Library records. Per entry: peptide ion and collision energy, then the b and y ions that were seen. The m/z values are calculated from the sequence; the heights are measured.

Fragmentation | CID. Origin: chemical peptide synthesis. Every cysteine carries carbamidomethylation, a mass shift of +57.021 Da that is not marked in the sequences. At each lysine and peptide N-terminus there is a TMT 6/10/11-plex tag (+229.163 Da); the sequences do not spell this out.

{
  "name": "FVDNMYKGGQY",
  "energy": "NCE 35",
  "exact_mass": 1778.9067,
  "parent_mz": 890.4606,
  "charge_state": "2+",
  "mzs": [367.161,377.239,472.756,476.307,591.334,595.297,678.873,702.345,705.377,707.384,735.894,781.441,799.924,836.417,944.504,999.481,1075.544,1189.587,1304.614,1356.739,1403.683,1413.760,1470.781],
  "intensities": [1.0,19.0,1.0,13.0,100.0,2.0,45.0,2.0,13.0,15.0,23.0,18.0,91.0,17.0,23.0,13.0,10.0,100.0,21.0,2.0,19.0,1.0,2.0],
  "ann": ["y3","b1","y6^2+","b2","b3","y8^2+","b7^2+","y10^2+","b4","b8^2+","b9^2+","y5","b10^2+","b5","y6","b6","y7","y8","y9","b7","y10","b8","b9"]
}

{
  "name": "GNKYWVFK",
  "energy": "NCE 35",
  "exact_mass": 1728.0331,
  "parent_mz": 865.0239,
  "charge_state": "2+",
  "mzs": [287.192,376.276,401.235,461.282,523.344,554.321,603.855,622.413,664.910,677.390,721.932,758.492,808.492,921.556,971.555,1107.635,1206.703,1328.813,1353.772,1442.856],
  "intensities": [2.0,51.0,5.0,5.0,100.0,22.0,37.0,52.0,10.0,20.0,22.0,38.0,56.0,46.0,39.0,63.0,78.0,7.0,52.0,4.0],
  "ann": ["b1","y1","b2","b4^2+","y2","b5^2+","b6^2+","y3","y6^2+","b7^2+","y7^2+","b3","y4","b4","y5","b5","b6","y6","b7","y7"]
}

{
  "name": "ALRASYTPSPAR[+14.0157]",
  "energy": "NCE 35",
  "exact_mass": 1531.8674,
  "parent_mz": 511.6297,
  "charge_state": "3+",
  "mzs": [179.116,189.135,260.172,271.158,285.700,301.207,321.218,321.682,357.224,364.734,403.214,414.291,444.257,446.266,446.730,482.248,496.790,541.309,545.316,560.299,570.393,588.832,616.841,637.359,641.430,642.357,672.877,728.462,805.420,891.525,892.452,992.573,1176.657],
  "intensities": [26.0,25.0,6.0,7.0,6.0,8.0,11.0,28.0,27.0,42.0,14.0,4.0,20.0,20.0,19.0,64.0,81.0,50.0,12.0,6.0,14.0,42.0,54.0,21.0,12.0,14.0,100.0,2.0,7.0,2.0,11.0,3.0,1.0],
  "ann": ["y3^2+","y1","y2","y5^2+","b3^2+","b1","b4^2+","y6^2+","y3","b5^2+","y7^2+","b2","y4","b6^2+","y8^2+","y9^2+","b7^2+","y5","b8^2+","y10^2+","b3","b9^2+","y11^2+","b10^2+","b4","y6","b11^2+","b5","y7","b6","y8","b7","b9"]
}

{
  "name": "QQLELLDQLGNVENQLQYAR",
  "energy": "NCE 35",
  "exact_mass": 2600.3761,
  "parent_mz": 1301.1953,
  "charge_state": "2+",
  "mzs": [409.219,486.287,537.278,599.371,650.362,728.414,778.421,824.408,841.498,892.464,937.492,954.582,1021.506,1069.609,1120.575,1197.668,1234.617,1291.639,1310.752,1367.773,1404.723,1481.816,1532.782,1580.885,1647.808,1709.927,1760.893,1823.970,1873.977,1952.029],
  "intensities": [2.0,16.0,4.0,16.0,5.0,54.0,5.0,2.0,41.0,31.0,2.0,31.0,19.0,100.0,13.0,27.0,10.0,2.0,18.0,7.0,24.0,12.0,75.0,12.0,34.0,10.0,20.0,3.0,18.0,3.0],
  "ann": ["y3","b2","y4","b3","y5","b4","y6","y14^2+","b5","y7","y16^2+","b6","y8","b7","y9","b8","y10","y11","b9","b10","y12","b11","y13","b12","y14","b13","y15","b14","y16","b15"]
}

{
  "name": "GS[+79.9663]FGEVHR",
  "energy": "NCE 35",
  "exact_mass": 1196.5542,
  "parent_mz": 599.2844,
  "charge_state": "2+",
  "mzs": [175.119,270.648,287.192,299.159,312.178,372.693,411.246,454.190,456.192,512.229,540.289,658.280,744.379,787.323,886.391,911.377,1023.450],
  "intensities": [33.0,2.0,19.0,3.0,35.0,6.0,100.0,30.0,18.0,26.0,30.0,13.0,100.0,53.0,33.0,1.0,49.0],
  "ann": ["y1","y4^2+","b1","y5^2+","y2","y6^2+","y3","b2","y7^2+","b7^2+","y4","b4","y6","b5","b6","y7","b7"]
}

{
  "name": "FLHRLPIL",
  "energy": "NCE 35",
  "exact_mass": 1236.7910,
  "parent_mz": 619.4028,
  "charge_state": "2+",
  "mzs": [245.186,342.239,374.745,377.239,392.245,431.287,448.787,455.323,490.323,497.313,553.855,611.424,627.382,748.483,783.483,861.567,896.567,993.620],
  "intensities": [2.0,5.0,2.0,10.0,19.0,2.0,11.0,9.0,17.0,29.0,100.0,2.0,4.0,14.0,5.0,16.0,7.0,3.0],
  "ann": ["y2","y3","y6^2+","b1","b4^2+","y7^2+","b5^2+","y4","b2","b6^2+","b7^2+","y5","b3","y6","b4","y7","b5","b6"]
}

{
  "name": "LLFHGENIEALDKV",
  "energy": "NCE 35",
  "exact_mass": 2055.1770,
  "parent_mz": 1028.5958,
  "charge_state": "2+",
  "mzs": [343.254,456.338,475.344,590.371,603.407,630.356,641.853,658.867,677.372,703.455,727.396,733.914,740.466,774.492,797.487,800.930,857.472,903.535,926.530,970.056,1016.619,1040.573,1130.662,1153.657,1259.704,1282.699,1316.726,1353.736,1453.785,1466.820,1581.847,1600.853,1713.937],
  "intensities": [19.0,39.0,67.0,9.0,38.0,3.0,2.0,2.0,3.0,9.0,12.0,2.0,35.0,35.0,15.0,4.0,13.0,24.0,24.0,47.0,7.0,16.0,24.0,15.0,8.0,32.0,61.0,13.0,50.0,15.0,100.0,29.0,16.0],
  "ann": ["b1","b2","y2","y3","b3","y9^2+","b9^2+","y10^2+","b10^2+","y4","y11^2+","b11^2+","b4","y5","b5","y12^2+","y13^2+","y6","b6","b13^2+","y7","b7","y8","b8","y9","b9","y10","b10","y11","b11","b12","y12","y13"]
}

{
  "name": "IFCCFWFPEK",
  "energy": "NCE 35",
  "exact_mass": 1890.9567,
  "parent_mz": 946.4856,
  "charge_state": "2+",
  "mzs": [343.254,376.276,468.263,490.323,505.318,602.371,650.353,749.440,810.384,935.519,957.452,1082.587,1143.532,1242.618,1290.600,1402.649,1516.695,1549.717],
  "intensities": [11.0,26.0,1.0,12.0,5.0,100.0,8.0,48.0,15.0,14.0,21.0,12.0,51.0,10.0,66.0,12.0,10.0,23.0],
  "ann": ["b1","y1","y5^2+","b2","y2","y3","b3","y4","b4","y5","b5","y6","b6","y7","b7","y8","b9","y9"]
}

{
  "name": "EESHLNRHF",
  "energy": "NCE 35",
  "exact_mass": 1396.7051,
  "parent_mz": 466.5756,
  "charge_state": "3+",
  "mzs": [166.086,230.127,303.145,343.690,356.677,359.213,412.220,413.219,455.736,459.246,470.240,488.255,520.257,548.291,573.289,575.287,616.820,686.373,712.346],
  "intensities": [6.7,1.7,6.7,13.3,53.3,10.0,100.0,11.7,63.3,3.3,1.7,55.0,3.3,25.0,41.7,26.7,58.3,38.3,15.0],
  "ann": ["y1","y3^2+","y2","y5^2+","b4^2+","b1","y6^2+","b5^2+","y7^2+","y3","b6^2+","b2","y8^2+","b7^2+","y4","b3","b8^2+","y5","b4"]
}

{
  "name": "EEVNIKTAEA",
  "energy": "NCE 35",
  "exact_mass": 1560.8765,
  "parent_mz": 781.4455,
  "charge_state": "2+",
  "mzs": [359.213,431.266,488.255,586.358,587.324,636.882,672.400,701.367,736.922,748.440,814.451,861.524,975.567,1074.636,1203.678],
  "intensities": [10.0,1.0,14.0,33.0,15.0,21.0,41.0,12.0,100.0,12.0,12.0,4.0,11.0,13.0,6.0],
  "ann": ["b1","y6^2+","b2","b6^2+","b3","b7^2+","b8^2+","b4","b9^2+","y5","b5","y6","y7","y8","y9"]
}

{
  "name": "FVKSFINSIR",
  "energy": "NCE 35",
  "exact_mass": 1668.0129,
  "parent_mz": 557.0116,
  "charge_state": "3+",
  "mzs": [175.119,188.121,288.203,375.235,377.239,417.286,418.735,460.802,476.307,489.278,534.336,590.878,597.364,602.362,646.898,647.900,691.416,747.958,749.430,836.462],
  "intensities": [14.0,1.0,2.0,3.0,9.0,13.0,2.0,9.0,6.0,7.0,22.0,41.0,14.0,7.0,28.0,73.0,100.0,45.0,31.0,7.0],
  "ann": ["y1","y3^2+","y2","y3","b1","b3^2+","y7^2+","b4^2+","b2","y4","b5^2+","b6^2+","y8^2+","y5","y9^2+","b7^2+","b8^2+","b9^2+","y6","y7"]
}

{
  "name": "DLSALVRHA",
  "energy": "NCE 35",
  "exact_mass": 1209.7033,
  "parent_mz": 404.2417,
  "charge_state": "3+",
  "mzs": [227.114,241.645,298.187,333.706,345.197,377.222,383.215,433.764,458.281,482.283,492.806,545.313,561.335,595.367,616.350,666.405,729.434],
  "intensities": [6.0,13.0,46.0,15.0,11.0,6.0,34.0,11.0,16.0,100.0,29.0,28.0,63.0,37.0,86.0,9.0,16.0],
  "ann": ["y2","y4^2+","y5^2+","y6^2+","b1","y7^2+","y3","y8^2+","b2","y4","b7^2+","b3","b8^2+","y5","b4","y6","b5"]
}

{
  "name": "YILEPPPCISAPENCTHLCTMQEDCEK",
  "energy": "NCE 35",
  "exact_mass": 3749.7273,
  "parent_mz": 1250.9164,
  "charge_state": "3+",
  "mzs": [376.276,393.234,505.318,506.318,584.762,619.402,635.286,665.349,748.444,780.376,840.373,845.497,890.897,909.419,970.912,1027.934,1037.477,1039.603,1092.455,1105.035,1140.981,1161.577,1168.518,1176.500,1199.633,1220.016,1269.565,1276.558,1292.116,1312.717,1356.573,1357.636,1399.749,1405.100,1421.665,1429.596,1453.626,1470.786,1486.187,1502.152,1542.680,1543.700,1566.674,1623.715,1679.739,1688.237,1696.882,1780.786,1810.925],
  "intensities": [3.0,6.0,2.0,10.0,1.0,10.0,1.0,11.0,48.0,4.0,4.0,5.0,1.0,4.0,2.0,4.0,5.0,2.0,2.0,6.0,22.0,9.0,7.0,6.0,2.0,18.0,6.0,2.0,2.0,3.0,2.0,3.0,5.0,11.0,2.0,14.0,14.0,10.0,4.0,100.0,11.0,11.0,3.0,6.0,7.0,4.0,2.0,2.0,1.0],
  "ann": ["y1","b1","y2","b2","y7^2+","b3","y8^2+","y3","b4","y4","y11^2+","b5","y12^2+","y5","y13^2+","y14^2+","y6","b7","y15^2+","b17^2+","y16^2+","b18^2+","y7","y17^2+","b8","y18^2+","y8","y19^2+","b20^2+","b9","y20^2+","b21^2+","b10","y21^2+","b22^2+","y9","y22^2+","b11","b23^2+","y23^2+","y10","b24^2+","y24^2+","b25^2+","y11","b26^2+","b13","y12","b14"]
}